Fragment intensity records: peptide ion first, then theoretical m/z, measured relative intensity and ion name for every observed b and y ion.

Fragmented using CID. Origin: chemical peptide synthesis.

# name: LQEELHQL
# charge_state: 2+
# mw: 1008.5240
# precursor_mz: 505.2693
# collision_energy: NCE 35
peak_mz | Abundance [%] | ion
---: | ---: | ---:
242.150 | 42 | b_2
260.160 | 3 | y_2
371.193 | 8 | b_3
397.219 | 15 | y_3
439.722 | 22 | b_7++
448.727 | 19 | y_7++
510.303 | 2 | y_4
613.319 | 5 | b_5
639.346 | 14 | y_5
750.378 | 15 | b_6
768.389 | 100 | y_6
878.437 | 2 | b_7
896.447 | 2 | y_7
$$$$

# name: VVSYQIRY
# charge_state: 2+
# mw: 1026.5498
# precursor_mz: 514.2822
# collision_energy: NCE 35
peak_mz | Abundance [%] | ion
---: | ---: | ---:
182.081 | 6 | y_1
199.144 | 24 | b_2
286.176 | 4 | b_3
338.182 | 11 | y_2
415.214 | 7 | y_6++
423.745 | 17 | b_7++
451.266 | 10 | y_3
464.748 | 1 | y_7++
577.298 | 4 | b_5
579.325 | 9 | y_4
690.382 | 5 | b_6
742.388 | 9 | y_5
829.420 | 100 | y_6
846.483 | 13 | b_7
928.489 | 1 | y_7
$$$$

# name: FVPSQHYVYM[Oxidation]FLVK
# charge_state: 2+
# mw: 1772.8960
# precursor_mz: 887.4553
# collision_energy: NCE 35
peak_mz | Abundance [%] | ion
---: | ---: | ---:
696.346 | 2 | b_6
708.326 | 2 | b_11++
715.860 | 2 | y_11++
764.868 | 100 | b_12++
814.403 | 2 | b_13++
816.432 | 4 | y_6
859.410 | 2 | b_7
915.501 | 4 | y_7
958.478 | 2 | b_8
1078.564 | 6 | y_8
1215.623 | 6 | y_9
1527.766 | 3 | y_12
1528.729 | 3 | b_12
$$$$

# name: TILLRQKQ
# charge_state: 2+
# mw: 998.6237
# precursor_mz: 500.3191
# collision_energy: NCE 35
peak_mz | Abundance [%] | ion
---: | ---: | ---:
147.076 | 9 | y_1
215.139 | 30 | b_2
275.171 | 4 | y_2
328.223 | 19 | b_3
336.711 | 4 | y_5++
393.253 | 100 | y_6++
403.230 | 4 | y_3
427.285 | 6 | b_7++
441.307 | 3 | b_4
449.795 | 11 | y_7++
559.331 | 28 | y_4
597.408 | 10 | b_5
672.415 | 40 | y_5
725.467 | 10 | b_6
785.499 | 77 | y_6
853.562 | 65 | b_7
$$$$

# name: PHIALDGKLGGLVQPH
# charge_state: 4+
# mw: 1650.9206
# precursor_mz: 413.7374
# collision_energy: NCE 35
peak_mz | Abundance [%] | ion
---: | ---: | ---:
156.077 | 6 | y_1
191.098 | 2 | y_3++
210.124 | 3 | b_4++
235.119 | 10 | b_2
240.632 | 18 | y_4++
253.130 | 18 | y_2
266.666 | 6 | b_5++
324.179 | 8 | b_6++
335.866 | 1 | y_10+++
348.203 | 3 | b_3
374.208 | 8 | y_11+++
381.188 | 26 | y_3
391.564 | 4 | b_12+++
419.240 | 14 | b_4
424.587 | 7 | b_13+++
467.273 | 4 | b_14+++
473.279 | 1 | b_9++
474.785 | 1 | y_9++
480.257 | 18 | y_4
503.296 | 17 | y_10++
530.301 | 22 | b_11++
532.324 | 7 | b_5
560.809 | 70 | y_11++
586.843 | 100 | b_12++
617.351 | 7 | y_12++
636.377 | 15 | b_13++
647.351 | 3 | b_6
$$$$